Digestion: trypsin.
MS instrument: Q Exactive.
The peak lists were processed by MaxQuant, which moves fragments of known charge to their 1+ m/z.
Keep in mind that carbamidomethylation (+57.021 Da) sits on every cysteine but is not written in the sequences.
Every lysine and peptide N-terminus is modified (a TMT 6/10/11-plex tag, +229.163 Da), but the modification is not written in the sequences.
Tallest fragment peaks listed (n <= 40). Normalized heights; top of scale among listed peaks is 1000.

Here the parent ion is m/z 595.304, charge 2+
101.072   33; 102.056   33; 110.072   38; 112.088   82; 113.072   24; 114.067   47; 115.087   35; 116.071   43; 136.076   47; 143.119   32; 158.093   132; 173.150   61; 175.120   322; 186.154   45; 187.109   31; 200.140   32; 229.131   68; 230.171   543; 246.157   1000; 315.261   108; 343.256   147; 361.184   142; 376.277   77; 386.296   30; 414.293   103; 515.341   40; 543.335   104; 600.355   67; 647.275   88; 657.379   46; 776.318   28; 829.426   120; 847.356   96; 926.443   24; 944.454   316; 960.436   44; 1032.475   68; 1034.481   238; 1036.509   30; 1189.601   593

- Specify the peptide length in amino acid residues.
  The peptide has 10 residues.

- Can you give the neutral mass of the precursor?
  1188.593 Da, which is the difference m/z − 1.00728 multiplied by 2.

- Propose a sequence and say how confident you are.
  #1 LAEGGGDDAR (confidence 0.99)

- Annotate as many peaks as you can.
  102.06 imm. E; 112.09 imm. R-NH3; 158.09 y1-NH3; 175.12 y1; 229.13 y2-NH3; 230.17 cleaved tag; 246.16 y2; 315.26 a1; 343.26 b1; 361.18 y3; 386.30 a2; 414.29 b2; 515.34 a3; 543.34 b3; 600.36 b4; 647.28 y7; 657.38 b5; 776.32 y8; 829.43 b7; 847.36 y9; 926.44 b8-H2O; 944.45 b8; 1189.60 precursor

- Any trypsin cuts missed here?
  None present.

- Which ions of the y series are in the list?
  y1, y2, y3, y7, y8 and y9.